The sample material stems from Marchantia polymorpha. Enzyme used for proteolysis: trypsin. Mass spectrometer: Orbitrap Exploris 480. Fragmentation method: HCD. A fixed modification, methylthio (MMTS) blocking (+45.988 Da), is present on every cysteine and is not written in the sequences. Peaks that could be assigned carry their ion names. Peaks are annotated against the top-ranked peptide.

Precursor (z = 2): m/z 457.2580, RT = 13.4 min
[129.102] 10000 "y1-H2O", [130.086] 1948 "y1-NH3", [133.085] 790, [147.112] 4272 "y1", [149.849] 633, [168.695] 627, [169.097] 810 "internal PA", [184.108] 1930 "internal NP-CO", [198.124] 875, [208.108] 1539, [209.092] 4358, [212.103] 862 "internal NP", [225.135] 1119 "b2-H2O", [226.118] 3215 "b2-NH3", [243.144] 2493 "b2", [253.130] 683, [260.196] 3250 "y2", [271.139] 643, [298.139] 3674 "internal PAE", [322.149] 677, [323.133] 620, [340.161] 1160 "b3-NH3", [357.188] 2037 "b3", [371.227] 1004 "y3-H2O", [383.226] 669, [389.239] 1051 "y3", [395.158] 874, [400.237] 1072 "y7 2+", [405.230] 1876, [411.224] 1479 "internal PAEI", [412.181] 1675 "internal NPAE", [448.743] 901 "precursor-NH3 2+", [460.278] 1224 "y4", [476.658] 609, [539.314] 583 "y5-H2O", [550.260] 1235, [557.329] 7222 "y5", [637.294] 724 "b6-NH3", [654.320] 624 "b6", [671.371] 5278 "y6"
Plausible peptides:
1. NKNPAEIK | 99%
Monoisotopic mass: 912.5029 Da
Share of listed intensity explained: 78%
Backbone bonds with an ion: 7 of 7
Stretches of unproven order: none